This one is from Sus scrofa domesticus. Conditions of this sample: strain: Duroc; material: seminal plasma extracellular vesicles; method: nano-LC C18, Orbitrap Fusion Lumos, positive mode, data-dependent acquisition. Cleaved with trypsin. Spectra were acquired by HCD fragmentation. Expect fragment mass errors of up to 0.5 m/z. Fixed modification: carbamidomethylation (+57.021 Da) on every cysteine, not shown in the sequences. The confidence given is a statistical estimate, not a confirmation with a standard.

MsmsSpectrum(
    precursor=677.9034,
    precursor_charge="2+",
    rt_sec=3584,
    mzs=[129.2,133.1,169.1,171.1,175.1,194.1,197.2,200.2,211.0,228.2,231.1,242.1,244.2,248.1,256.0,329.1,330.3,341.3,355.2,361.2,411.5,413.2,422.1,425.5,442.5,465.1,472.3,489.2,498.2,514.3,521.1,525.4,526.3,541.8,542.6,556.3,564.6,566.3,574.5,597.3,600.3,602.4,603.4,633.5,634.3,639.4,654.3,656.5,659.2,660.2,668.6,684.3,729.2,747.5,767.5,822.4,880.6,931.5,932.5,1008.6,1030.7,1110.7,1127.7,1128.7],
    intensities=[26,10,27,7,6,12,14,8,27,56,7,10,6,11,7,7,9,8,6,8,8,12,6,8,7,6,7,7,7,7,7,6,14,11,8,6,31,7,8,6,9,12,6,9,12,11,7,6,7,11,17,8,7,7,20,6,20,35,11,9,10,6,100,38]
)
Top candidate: VQPVSEILQLKT (confidence 0.99)
PTMs: none | Calculated mass: 1353.7868 Da | Share of listed intensity explained: 44% | Backbone bonds with an ion: 6 of 11 | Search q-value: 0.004 | Precursor neutral mass: 1353.792 Da | Peptide ends: one end was not made by the enzyme | Residues whose order the peaks leave open: V1-Q2, S5-I7, L8-Q9, K11-T12
Peak assignments: a2 (200.2), b2-NH3 (211.0), b2 (228.2), y2-NH3 (231.1), y2 (248.1), y3 (361.2), y4-NH3 (472.3), y10(2+) (564.6), y5 (602.4), y5 iso1 (603.4), y8 (931.5), y8 iso1 (932.5), y9 (1030.7), y10-NH3 (1110.7), y10 (1127.7), y10 iso1 (1128.7)